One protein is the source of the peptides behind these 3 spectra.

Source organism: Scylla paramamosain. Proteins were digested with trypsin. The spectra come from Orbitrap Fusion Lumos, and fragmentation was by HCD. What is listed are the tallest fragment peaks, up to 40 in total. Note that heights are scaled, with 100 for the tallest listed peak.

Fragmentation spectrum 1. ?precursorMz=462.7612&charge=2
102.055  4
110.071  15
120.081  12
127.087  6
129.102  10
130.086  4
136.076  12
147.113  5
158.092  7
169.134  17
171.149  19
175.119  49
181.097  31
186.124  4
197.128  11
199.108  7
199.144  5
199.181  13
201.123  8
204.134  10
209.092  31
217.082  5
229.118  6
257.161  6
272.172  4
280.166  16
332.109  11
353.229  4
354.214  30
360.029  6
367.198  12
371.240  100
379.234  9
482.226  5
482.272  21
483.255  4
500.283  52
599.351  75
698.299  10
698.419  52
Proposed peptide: EPVVEPVR
Confidence: 99%
Matched peaks: a1 at 102.055, y1-NH3 at 158.092, int(PV-CO) at 169.134, int(VV-CO) at 171.149, y1 at 175.119, int(PV) at 197.128, a2 at 199.108, int(VV) at 199.144, int(VE-CO) at 201.123, b2-H2O at 209.092, int(VE) at 229.118, y2-NH3 at 257.161, y3-H2O at 353.229, y3-NH3 at 354.214, y3 at 371.240, y4-H2O at 482.272, y4-NH3 at 483.255, y4 at 500.283, y5 at 599.351, y6 at 698.419

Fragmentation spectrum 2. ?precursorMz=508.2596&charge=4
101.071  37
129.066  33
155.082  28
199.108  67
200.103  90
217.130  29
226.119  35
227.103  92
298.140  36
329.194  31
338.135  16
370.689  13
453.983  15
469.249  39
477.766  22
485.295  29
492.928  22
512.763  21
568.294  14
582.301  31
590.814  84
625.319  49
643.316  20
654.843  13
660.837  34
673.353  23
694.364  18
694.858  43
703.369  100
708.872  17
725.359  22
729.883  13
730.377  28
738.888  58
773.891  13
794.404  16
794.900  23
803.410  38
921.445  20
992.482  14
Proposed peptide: GAAQPEAPQPETRPDRPGR
Confidence: 99%
Matched peaks: a2 at 101.071, b2 at 129.066, int(PG) at 155.082, int(PE-CO) at 199.108, b3 at 200.103, int(QP) at 226.119, int(PE) at 227.103, int(PEA) at 298.140, y3 at 329.194, y12^3 at 469.249, y8^2 at 477.766, y4 at 485.295, y13^3 at 492.928, y15^3 at 568.294, y10^2 at 590.814, y11^2 at 654.843, y12-H2O^2 at 694.364, y12-NH3^2 at 694.858, y12^2 at 703.369, y13-H2O^2 at 729.883, y13-NH3^2 at 730.377, y13^2 at 738.888, y14-H2O^2 at 794.404, y14-NH3^2 at 794.900, y14^2 at 803.410

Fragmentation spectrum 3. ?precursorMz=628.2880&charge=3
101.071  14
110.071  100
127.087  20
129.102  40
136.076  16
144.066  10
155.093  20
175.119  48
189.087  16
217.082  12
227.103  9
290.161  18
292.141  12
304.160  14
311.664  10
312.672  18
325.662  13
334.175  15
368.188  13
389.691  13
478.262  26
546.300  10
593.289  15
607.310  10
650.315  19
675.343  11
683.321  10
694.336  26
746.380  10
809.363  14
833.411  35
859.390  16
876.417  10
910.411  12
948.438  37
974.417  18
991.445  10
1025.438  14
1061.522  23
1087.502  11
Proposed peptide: DTSKPETVDTDTDTTTR
Confidence: 99%
Matched peaks: y1 at 175.119, a2 at 189.087, b2 at 217.082, y4 at 478.262, y5 at 593.289, y6 at 694.336, y7 at 809.363, y8 at 910.411, y9 at 1025.438

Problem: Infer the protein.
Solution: Calponin-homology (CH) domain-containing protein (O3P69_019218, A0AAW0SWZ8).